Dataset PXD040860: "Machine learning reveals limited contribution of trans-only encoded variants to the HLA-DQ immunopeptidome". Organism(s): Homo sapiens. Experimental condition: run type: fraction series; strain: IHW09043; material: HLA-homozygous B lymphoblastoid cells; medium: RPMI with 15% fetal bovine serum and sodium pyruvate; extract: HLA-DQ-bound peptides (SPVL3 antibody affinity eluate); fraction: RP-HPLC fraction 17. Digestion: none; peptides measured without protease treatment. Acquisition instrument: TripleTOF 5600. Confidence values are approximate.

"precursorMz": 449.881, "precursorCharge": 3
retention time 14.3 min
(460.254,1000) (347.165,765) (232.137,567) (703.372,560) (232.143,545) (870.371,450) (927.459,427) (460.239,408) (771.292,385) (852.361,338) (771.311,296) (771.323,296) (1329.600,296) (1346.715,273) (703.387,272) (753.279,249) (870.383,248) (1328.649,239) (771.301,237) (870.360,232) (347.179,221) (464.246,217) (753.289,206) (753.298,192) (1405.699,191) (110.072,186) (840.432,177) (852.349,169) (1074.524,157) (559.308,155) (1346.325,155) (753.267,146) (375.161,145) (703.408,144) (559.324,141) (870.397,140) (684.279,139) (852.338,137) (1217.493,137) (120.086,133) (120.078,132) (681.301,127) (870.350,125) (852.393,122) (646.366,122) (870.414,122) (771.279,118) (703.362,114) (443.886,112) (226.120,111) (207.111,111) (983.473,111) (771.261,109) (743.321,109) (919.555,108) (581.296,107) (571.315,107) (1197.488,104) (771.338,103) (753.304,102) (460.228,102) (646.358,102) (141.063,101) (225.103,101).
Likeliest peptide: EGSFSHGSVIDGR
ID confidence: confident
Other contenders: none close
Modifications: none; Molecular formula: C56H86N18O21; Calculated mass: 1346.6215 Da; Bond coverage: 10 of 12; Species: Homo sapiens; Measured neutral mass: 1346.621 Da
Assignments:
| m/z | ion |
|---|---|
| 232.143 | y2 |
| 347.165 | y3 |
| 460.254 | y4 |
| 559.324 | y5 |
| 646.358 | y6 |
| 703.372 | y7 |
| 840.432 | y8 |
| 927.459 | y9 |
| 464.246 | y9++ |
| 1074.524 | y10 |
| 581.296 | y11++ |
| 684.279 | b7-H2O |
| 771.301 | b8-H2O |
| 870.371 | b9-H2O |
| 983.473 | b10-H2O |
| 443.886 | prec-H2O+++ |
| 110.072 | Imm-H |
| 120.078 | Imm-F |